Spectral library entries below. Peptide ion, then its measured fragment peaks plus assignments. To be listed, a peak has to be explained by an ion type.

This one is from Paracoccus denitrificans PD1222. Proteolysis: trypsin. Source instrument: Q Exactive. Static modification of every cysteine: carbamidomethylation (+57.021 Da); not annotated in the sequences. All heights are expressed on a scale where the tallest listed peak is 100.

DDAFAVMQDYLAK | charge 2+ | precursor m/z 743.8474
302.099|100 "b3"
231.062|80 "b2"
120.081|62 "imm. F"
868.423|54 "y7"
1038.530|40 "y9"
967.493|40 "y8"
219.113|25 "int AF"
129.103|24 "y1-H2O"
449.169|23 "b4"
191.119|19 "int AF-CO"
274.103|19 "a3"
147.113|18 "y1"
520.206|17 "b5"
136.076|17 "imm. Y"
494.298|16 "y4"
218.150|15 "y2"
1185.589|14 "y10"
609.326|13 "y5"
737.379|11 "y6"
104.053|11 "imm. M"
334.140|6 "int DAF"
331.234|6 "y3"
375.133|6 "int MQD"
130.087|6 "y1-NH3"
171.113|6 "int AV"
201.124|6 "y2-NH3"
279.099|6 "int DY"
290.150|6 "int AFA"
157.135|6 "int LA-CO"
143.118|5 "int AV-CO"
431.159|5 "b4-H2O"
203.067|5 "a2"
187.071|5 "int DA"
185.129|5 "int LA"
284.089|5 "b3-H2O"
159.077|5 "int DA-CO"
619.273|5 "b6"
405.175|4 "int DAFA"
407.156|4 "int QDY"
200.139|4 "y2-H2O"
Match probability: 99%

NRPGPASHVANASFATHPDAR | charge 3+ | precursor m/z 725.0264
246.156|100 "y2"
409.208|53 "b8++"
1001.476|36 "y9"
1258.598|24 "y12 isotope"
680.342|24 "b7"
817.406|23 "b8"
1186.571|23 "y11"
458.237|22 "y4"
586.804|19 "b12++"
1257.601|17 "y12"
767.372|17 "y7"
271.152|14 "b2"
696.345|13 "y6"
551.280|12 "b11++"
400.205|12 "b8-H2O++"
Match probability: 99%